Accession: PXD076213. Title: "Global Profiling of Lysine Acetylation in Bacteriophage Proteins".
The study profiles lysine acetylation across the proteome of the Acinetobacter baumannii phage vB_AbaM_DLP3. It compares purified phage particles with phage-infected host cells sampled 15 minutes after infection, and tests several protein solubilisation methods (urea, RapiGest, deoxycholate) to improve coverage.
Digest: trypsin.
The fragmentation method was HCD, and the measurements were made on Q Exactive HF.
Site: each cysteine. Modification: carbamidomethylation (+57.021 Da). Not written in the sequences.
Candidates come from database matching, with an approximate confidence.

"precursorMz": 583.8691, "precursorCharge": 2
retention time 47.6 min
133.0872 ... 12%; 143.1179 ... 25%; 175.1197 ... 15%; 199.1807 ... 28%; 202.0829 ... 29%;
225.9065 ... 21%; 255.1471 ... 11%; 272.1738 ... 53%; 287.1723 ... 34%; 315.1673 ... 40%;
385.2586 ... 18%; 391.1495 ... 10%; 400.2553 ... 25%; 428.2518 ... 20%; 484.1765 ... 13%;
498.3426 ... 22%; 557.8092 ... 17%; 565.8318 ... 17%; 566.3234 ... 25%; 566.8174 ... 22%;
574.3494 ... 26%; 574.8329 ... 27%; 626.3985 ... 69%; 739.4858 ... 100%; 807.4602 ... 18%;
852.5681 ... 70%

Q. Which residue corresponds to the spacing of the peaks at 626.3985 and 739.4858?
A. They sit 113.0873 apart, and that matches leucine or isoleucine (L/I) (residue mass 113.0841).

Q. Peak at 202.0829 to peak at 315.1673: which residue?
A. A residue mass of 113.0841, that of leucine or isoleucine (L/I), matches the observed gap of 113.0844.

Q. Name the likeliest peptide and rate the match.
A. SGGLLIQLLPR
Probability correct: 99%
Other possibilities: none in contention

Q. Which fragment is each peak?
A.
175.1197 y1
202.0829 b3
255.1471 y2-NH3
272.1738 y2
287.1723 a4
315.1673 b4
385.2586 y3
400.2553 a5
428.2518 b5
498.3426 y4
626.3985 y5
739.4858 y6
852.5681 y7

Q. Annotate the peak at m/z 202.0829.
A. m/z 202.0829 is due to b3, that is, the first 3 residues (SGG), charge 1+.

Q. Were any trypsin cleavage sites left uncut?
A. No missed sites.

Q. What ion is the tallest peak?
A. That's y6 at m/z 739.4858, in other words the last 6 residues (IQLLPR), charge 1+.

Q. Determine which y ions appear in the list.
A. y1, y2, y3, y4, y5, y6 and y7.